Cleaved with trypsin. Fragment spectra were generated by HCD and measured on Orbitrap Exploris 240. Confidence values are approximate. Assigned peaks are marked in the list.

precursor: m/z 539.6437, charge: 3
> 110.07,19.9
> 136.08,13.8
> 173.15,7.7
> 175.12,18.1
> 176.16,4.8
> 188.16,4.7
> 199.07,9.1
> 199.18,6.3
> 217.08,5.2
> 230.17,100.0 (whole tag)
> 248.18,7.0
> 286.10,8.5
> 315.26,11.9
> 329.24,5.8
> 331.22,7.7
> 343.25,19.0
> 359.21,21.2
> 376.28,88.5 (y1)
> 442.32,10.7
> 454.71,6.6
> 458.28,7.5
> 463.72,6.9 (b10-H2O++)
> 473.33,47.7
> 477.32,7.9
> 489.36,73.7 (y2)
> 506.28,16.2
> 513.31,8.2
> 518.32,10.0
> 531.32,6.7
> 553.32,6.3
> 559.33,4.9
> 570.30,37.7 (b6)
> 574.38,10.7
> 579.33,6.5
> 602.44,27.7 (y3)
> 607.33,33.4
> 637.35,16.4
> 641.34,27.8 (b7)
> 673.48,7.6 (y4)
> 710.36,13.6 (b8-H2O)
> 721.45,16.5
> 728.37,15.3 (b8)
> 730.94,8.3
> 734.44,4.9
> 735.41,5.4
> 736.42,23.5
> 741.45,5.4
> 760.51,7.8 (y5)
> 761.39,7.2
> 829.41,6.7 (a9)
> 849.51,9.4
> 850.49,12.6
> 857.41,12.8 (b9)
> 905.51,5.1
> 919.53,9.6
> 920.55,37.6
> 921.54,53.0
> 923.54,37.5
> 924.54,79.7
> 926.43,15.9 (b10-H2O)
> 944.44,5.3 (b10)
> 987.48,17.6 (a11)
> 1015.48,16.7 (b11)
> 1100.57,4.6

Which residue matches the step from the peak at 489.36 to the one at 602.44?
The gap equals 113.08 and corresponds to leucine or isoleucine (L/I), which has a residue mass of 113.08.

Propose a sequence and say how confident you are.
RAVAGDASESALLK[+229.1629]
Probability: 0.99

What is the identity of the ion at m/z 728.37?
The annotation at m/z 728.37 is b8, which stands for the first 8 residues (RAVAGDAS), charge 1+.

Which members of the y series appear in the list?
y1, y2, y3, y4 and y5.

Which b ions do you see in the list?
b6, b7, b8, b9, b10 and b11.

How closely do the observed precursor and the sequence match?
-0.2 ppm, based on a calculated m/z of 539.6438.